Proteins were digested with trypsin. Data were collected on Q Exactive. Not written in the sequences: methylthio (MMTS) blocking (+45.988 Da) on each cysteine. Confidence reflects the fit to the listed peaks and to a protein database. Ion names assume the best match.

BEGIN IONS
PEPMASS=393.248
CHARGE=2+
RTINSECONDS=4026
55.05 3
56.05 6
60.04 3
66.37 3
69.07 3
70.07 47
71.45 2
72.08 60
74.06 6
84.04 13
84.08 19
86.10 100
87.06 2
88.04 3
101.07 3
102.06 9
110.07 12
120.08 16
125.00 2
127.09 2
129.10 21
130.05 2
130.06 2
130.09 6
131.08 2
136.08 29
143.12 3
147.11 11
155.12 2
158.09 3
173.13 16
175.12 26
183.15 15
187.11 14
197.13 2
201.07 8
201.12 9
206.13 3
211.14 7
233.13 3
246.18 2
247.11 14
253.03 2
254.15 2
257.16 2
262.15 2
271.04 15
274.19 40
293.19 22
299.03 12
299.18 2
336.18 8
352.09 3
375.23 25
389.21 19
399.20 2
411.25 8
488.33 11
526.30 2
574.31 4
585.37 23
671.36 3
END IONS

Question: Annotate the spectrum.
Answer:
imm L/I	86.10
imm P	70.07
y1	175.12
y3	375.23
y5	585.37
y5++	293.19
a2	173.13
b2	201.12
y1-NH3	158.09
imm S	60.04
y2	262.15

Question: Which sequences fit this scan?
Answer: LSPLISR (probable, 95%)

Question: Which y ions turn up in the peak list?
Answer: y1, y2, y3 and y5.

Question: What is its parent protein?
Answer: Vacuolar protein sorting-associated protein 8 (VPS8, P39702), residues 255 to 261.